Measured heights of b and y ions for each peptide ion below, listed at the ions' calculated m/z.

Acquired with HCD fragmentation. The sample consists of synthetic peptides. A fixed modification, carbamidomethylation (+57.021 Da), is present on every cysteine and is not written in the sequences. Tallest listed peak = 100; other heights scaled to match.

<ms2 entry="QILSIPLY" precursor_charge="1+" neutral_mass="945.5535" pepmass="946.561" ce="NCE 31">
<peak_mz>182.081 242.150 295.165 355.234 392.218 442.266 505.302 555.350</peak_mz>
<y>3 100 13 46 80 57 10 7</y>
<label>"y1" "b2" "y2" "b3" "y3" "b4" "y4" "b5"</label>
</ms2>

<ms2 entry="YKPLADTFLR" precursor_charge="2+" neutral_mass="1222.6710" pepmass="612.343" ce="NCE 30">
<peak_mz>175.119 292.166 466.764 530.811 536.319 651.346 722.383 835.467 932.520</peak_mz>
<y>3 17 36 6 7 4 17 8 100</y>
<label>"y1" "b2" "y8^2" "y9^2" "y4" "y5" "y6" "y7" "y8"</label>
</ms2>

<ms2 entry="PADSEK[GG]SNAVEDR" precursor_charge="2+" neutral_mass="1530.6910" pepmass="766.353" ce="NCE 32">
<peak_mz>169.097 175.119 284.124 290.146 371.156 419.188 500.199 516.757 518.257 589.294 624.794 682.308 703.337 717.826 742.337 790.369 829.369 943.412 1014.449 1032.507 1113.517 1161.549 1248.582 1357.587 1363.608 1434.646</peak_mz>
<y>25 35 50 27 15 40 16 6 26 26 9 12 33 17 25 100 9 6 10 61 9 27 45 6 46 19</y>
<label>"b2" "y1" "b3" "y2" "b4" "y3" "b5" "y8^2" "y4" "y5" "y10^2" "y11^2" "y6" "y12^2" "b6" "y7" "b7" "b8" "b9" "y8" "b10" "y9" "y10" "b12" "y11" "y12"</label>
</ms2>

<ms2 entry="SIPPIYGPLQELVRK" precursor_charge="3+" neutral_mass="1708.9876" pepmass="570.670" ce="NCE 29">
<peak_mz>201.123 386.737 402.282 515.366 520.317 601.848 644.409 658.390 706.917 755.443 772.468 1202.689</peak_mz>
<y>11 2 4 7 2 9 13 7 33 100 7 2</y>
<label>"b2" "y6^2" "y3" "y4" "y9^2" "y10^2" "y5" "y11^2" "y12^2" "y13^2" "y6" "y10"</label>
</ms2>

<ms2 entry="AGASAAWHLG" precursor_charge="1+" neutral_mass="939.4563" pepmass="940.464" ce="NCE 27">
<peak_mz>287.135 326.182 358.172 429.209 512.262 583.299 615.289 654.336 741.368 752.347 812.405 865.432</peak_mz>
<y>2 91 6 17 33 13 22 5 7 100 5 97</y>
<label>"b4" "y3" "b5" "b6" "y4" "y5" "b7" "y6" "y7" "b8" "y8" "b9"</label>
</ms2>

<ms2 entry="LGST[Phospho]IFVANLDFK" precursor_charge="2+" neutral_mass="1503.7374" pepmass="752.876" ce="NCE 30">
<peak_mz>147.113 171.113 294.181 409.208 439.159 636.335 707.372 806.441 953.509 1066.593</peak_mz>
<y>8 9 20 8 7 14 33 40 100 17</y>
<label>"y1" "b2" "y2" "y3" "b4" "y5" "y6" "y7" "y8" "y9"</label>
</ms2>

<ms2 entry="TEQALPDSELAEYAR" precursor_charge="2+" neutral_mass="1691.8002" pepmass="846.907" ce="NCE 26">
<peak_mz>231.098 359.156 409.219 430.193 543.277 575.772 609.299 632.314 722.383 731.862 938.458 1053.485 1150.537 1263.622 1334.659 1462.717</peak_mz>
<y>4 11 2 24 12 4 2 2 2 2 4 2 100 9 6 1</y>
<label>"b2" "b3" "y3" "b4" "b5" "y10^2" "y5" "y11^2" "y6" "y13^2" "y8" "y9" "y10" "y11" "y12" "y13"</label>
</ms2>

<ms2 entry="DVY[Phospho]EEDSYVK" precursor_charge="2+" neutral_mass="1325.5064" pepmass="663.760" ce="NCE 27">
<peak_mz>147.113 215.103 246.181 409.245 458.132 496.277 556.713 587.175 606.247 611.304 716.217 740.346 831.244 869.389 918.276 1112.418</peak_mz>
<y>12 26 5 4 15 11 2 4 9 9 2 16 2 27 2 100</y>
<label>"y1" "b2" "y2" "y3" "b3" "y4" "y8^2" "b4" "y9^2" "y5" "b5" "y6" "b6" "y7" "b7" "y8"</label>
</ms2>

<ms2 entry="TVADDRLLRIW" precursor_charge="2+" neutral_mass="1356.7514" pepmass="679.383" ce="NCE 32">
<peak_mz>201.123 205.097 272.160 318.181 387.187 428.779 474.282 486.293 520.796 543.806 577.338 579.325 587.366 628.859 700.450 884.484 1157.643</peak_mz>
<y>17 16 3 8 1 53 7 100 40 5 8 8 6 4 9 4 1</y>
<label>"b2" "y1" "b3" "y2" "b4" "y6^2" "y3" "y7^2" "b9^2" "y8^2" "b10^2" "y9^2" "y4" "y10^2" "y5" "b8" "y9"</label>
</ms2>

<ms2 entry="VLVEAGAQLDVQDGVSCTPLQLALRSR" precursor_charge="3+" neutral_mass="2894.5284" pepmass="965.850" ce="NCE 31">
<peak_mz>175.119 213.160 262.151 312.228 441.271 512.308 527.330 569.329 640.366 701.385 768.425 779.430 836.944 881.509 900.973 950.507 996.536 1008.021 1064.563 1128.592 1164.110 1192.621 1228.140 1292.661 1342.195 1557.853</peak_mz>
<y>7 91 2 19 10 7 5 6 6 10 2 94 13 2 24 58 1 50 51 34 26 100 69 60 32 7</y>
<label>"y1" "b2" "y2" "b3" "b4" "b5" "y9^2" "b6" "b7" "y12^2" "b8" "y14^2" "y15^2" "b9" "y16^2" "y17^2" "b10" "y18^2" "y19^2" "y20^2" "y21^2" "y22^2" "y23^2" "y24^2" "y25^2" "y14"</label>
</ms2>

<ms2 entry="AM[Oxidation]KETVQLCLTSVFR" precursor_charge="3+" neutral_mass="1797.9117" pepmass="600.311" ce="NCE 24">
<peak_mz>175.119 219.080 305.171 322.187 347.175 361.713 402.700 421.256 441.729 459.242 476.217 498.271 508.288 539.257 562.300 577.265 595.799 609.336 646.323 676.333 722.420 790.927 804.392 864.445 882.450 917.476 995.534 1077.507</peak_mz>
<y>8 5 3 10 7 3 29 7 20 17 3 17 39 20 10 3 8 100 7 15 61 8 24 5 54 15 25 5</y>
<label>"y1" "b2" "y5^2" "y2" "b3" "y6^2" "b7^2" "y3" "y7^2" "b8^2" "b4" "y8^2" "y4" "b9^2" "y9^2" "b5" "b10^2" "y5" "b11^2" "b6" "y6" "y13^2" "b7" "y14^2" "y7" "b8" "y8" "b9"</label>
</ms2>

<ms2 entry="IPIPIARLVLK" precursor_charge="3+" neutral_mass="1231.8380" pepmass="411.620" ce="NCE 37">
<peak_mz>147.113 211.144 260.197 350.247 359.265 406.789 455.316 472.349 511.858 605.402 628.450 699.488 761.503 812.572 909.624 1022.708</peak_mz>
<y>33 39 16 1 2 3 70 2 2 2 3 41 1 30 100 2</y>
<label>"y1" "b2" "y2" "y6^2" "y3" "y7^2" "y8^2" "y4" "y9^2" "b6" "y5" "y6" "b7" "y7" "y8" "y9"</label>
</ms2>

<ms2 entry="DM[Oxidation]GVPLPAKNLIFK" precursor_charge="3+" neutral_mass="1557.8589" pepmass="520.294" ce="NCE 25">
<peak_mz>147.113 263.070 294.181 320.091 419.159 465.792 570.861 620.395 648.906 930.577</peak_mz>
<y>2 24 2 7 11 17 74 9 100 7</y>
<label>"y1" "b2" "y2" "b3" "b4" "y8^2" "y10^2" "y11^2" "y12^2" "y8"</label>
</ms2>

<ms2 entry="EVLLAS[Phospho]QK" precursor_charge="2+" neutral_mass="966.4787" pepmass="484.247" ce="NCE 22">
<peak_mz>147.113 229.118 275.171 313.649 342.202 370.191 419.725 442.170 455.286 513.207 526.324 626.291 739.375 838.443</peak_mz>
<y>5 50 5 11 21 44 3 49 4 92 1 91 100 2</y>
<label>"y1" "b2" "y2" "y5^2" "b3" "y6^2" "y7^2" "y3" "b4" "y4" "b5" "y5" "y6" "y7"</label>
</ms2>